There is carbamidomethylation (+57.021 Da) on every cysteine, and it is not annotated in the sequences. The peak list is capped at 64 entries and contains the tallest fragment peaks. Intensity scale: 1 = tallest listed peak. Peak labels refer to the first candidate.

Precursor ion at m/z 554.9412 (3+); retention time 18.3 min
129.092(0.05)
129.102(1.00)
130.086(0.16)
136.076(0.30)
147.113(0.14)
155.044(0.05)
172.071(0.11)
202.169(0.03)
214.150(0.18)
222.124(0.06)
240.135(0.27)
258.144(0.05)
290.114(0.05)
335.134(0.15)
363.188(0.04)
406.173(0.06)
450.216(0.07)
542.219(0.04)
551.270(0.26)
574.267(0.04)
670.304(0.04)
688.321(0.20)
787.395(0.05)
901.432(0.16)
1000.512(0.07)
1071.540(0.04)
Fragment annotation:
129.10  y1-H2O
130.09  y1-NH3
136.08  imm(Y)
147.11  y1
172.07  int GN
240.14  b2-H2O
258.14  b2
335.13  int GNY
363.19  y3
406.17  int GNYA
450.22  y4
551.27  y5
574.27  b5-H2O
670.30  y6-H2O
688.32  y6
787.40  y7
901.43  y8
1000.51  y9
1071.54  y10
Top candidate: EKGNYAVNVHTSSEK
Certainty: confident, 99%
Alternatives: n/a
Modifications: none | Elemental formula: C70H111N21O26 | Calculated monoisotopic mass: 1661.8009 Da | Mass error: +0.5 ppm | Matched intensity: 87% | Backbone bonds with an ion: 10 of 14 | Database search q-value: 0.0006 | Protein: Filamin-A (DPMN_032751, A0A9D4RKE0) | Protein positions: 222-236 | Observed mass: 1661.802 Da

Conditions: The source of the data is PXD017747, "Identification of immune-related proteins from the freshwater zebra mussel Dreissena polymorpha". Origin (species): Dreissena polymorpha. Protease used: trypsin. Instrument for these spectra: Q Exactive HF.